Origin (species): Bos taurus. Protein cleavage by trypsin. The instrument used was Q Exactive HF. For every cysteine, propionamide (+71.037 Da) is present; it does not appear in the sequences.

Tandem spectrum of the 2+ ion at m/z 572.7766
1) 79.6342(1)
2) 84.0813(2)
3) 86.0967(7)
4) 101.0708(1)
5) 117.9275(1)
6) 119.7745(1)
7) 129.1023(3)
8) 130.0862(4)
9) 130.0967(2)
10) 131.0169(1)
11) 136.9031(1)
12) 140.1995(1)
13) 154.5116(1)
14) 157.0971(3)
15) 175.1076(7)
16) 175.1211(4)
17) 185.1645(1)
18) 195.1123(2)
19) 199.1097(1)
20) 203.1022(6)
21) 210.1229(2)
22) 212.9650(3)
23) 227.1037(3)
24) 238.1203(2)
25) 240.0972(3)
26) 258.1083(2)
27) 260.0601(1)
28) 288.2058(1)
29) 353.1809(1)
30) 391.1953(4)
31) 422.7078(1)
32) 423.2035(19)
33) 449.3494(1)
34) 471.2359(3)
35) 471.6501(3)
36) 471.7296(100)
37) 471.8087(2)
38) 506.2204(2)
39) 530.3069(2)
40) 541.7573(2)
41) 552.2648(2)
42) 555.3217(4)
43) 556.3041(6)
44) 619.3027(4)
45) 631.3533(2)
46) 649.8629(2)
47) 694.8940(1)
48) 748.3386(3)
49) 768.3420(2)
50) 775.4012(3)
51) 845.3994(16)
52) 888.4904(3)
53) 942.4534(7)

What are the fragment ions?
175.1211 is y1; 391.1953 is y3; 506.2204 is y4; 619.3027 is y5; 845.3994 is y7; 423.2035 is y7^2+; 942.4534 is y8; 471.7296 is y8^2+; 203.1022 is b2; 175.1076 is a2; 195.1123 is int. PP; 199.1097 is int. TP; 227.1037 is int. PQ[Deamidated]; 552.2648 is int. PPQ[Deamidated]LD; 86.0967 is imm L/I

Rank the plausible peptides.
TTPPQ[Deamidated]LDTDR, 0.99

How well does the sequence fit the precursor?
Taking 572.7777 as the calculated m/z, the error equals -1.9 ppm.